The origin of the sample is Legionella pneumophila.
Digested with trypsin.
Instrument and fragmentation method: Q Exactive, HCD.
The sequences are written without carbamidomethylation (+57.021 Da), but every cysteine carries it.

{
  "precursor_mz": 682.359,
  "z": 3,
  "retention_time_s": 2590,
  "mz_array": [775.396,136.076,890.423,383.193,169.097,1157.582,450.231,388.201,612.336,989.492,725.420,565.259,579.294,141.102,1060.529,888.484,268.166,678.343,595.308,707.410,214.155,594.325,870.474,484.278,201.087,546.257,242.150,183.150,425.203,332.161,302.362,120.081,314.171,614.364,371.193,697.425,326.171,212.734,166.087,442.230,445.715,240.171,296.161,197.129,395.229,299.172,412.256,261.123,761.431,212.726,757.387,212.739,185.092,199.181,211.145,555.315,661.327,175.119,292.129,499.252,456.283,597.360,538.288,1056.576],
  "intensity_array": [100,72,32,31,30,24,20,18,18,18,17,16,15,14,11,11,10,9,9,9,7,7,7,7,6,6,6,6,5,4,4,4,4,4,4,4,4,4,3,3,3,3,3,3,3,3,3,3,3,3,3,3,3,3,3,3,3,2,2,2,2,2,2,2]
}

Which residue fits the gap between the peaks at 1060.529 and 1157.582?
It works out to 97.053, which fits proline (P) (residue mass 97.053).

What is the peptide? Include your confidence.
1. QIAELGIYPAVDPLDSTSR, probability 99%

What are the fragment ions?
mz,ion
775.396,y7
136.076,immonium Y
890.423,y8
383.193,int. PAVD
169.097,int. PA
1157.582,y11
450.231,y4
388.201,y7 2+
612.336,b6
989.492,y9
725.420,b7
565.259,y5
579.294,y11 2+
141.102,int. PA-CO
1060.529,y10
888.484,b8
268.166,int. PAV
678.343,y6
595.308,b6-NH3
707.410,b7-H2O
214.155,a2
594.325,b6-H2O
870.474,b8-H2O
201.087,int. AE
242.150,b2
183.150,int. PL-CO
425.203,b4-NH3
332.161,int. YPA
314.171,int. IAE
371.193,int. AELG
697.425,a7
326.171,int. DPL
442.230,b4
445.715,y8 2+
296.161,b3-NH3
261.123,int. YP
757.387,y7-H2O
211.145,int. PL
555.315,b5
175.119,y1
538.288,b5-NH3
1056.576,b10

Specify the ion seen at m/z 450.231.
What appears at m/z 450.231 is y4, namely the last 4 residues (STSR), charge 1+.